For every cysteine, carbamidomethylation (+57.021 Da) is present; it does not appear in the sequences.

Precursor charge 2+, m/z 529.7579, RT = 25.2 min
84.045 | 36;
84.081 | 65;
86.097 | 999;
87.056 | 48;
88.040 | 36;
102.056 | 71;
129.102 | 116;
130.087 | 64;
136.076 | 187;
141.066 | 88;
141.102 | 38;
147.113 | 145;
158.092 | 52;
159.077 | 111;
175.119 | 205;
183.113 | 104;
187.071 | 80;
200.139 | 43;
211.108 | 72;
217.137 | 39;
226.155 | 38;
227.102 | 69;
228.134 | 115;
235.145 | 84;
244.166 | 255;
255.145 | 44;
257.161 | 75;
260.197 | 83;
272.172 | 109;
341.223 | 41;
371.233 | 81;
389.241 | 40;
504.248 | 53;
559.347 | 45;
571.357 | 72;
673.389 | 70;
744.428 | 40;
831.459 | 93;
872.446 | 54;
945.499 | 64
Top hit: GEDGESLVPR
Probability: 0.99
Mods: none
Formula: C43H71N13O18
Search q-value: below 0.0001
Residues whose order the peaks leave open: G1-E2, D3-E5, S6-V8
Peak assignments:
86.097	L/I immonium
175.119	y1
159.077	a2
272.172	y2
187.071	b2
571.357	y5
102.056	E immonium
872.446	y8
158.092	y1-17
255.145	y2-17
88.040	D immonium
84.045	E-18 immonium
Apparently also in the isolation window: INSANGLEIK, charge 2, m/z 529.80; its peaks: y1 147.113, b2 228.134, y2 260.197, y3 389.241, y5 559.347, y6 673.389, y7 744.428, y8 831.459, y9 945.499

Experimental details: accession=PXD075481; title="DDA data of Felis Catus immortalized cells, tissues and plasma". Organism: Felis catus. Enzymatic digestion was performed using trypsin. Data were collected with HCD fragmentation on Q Exactive HF.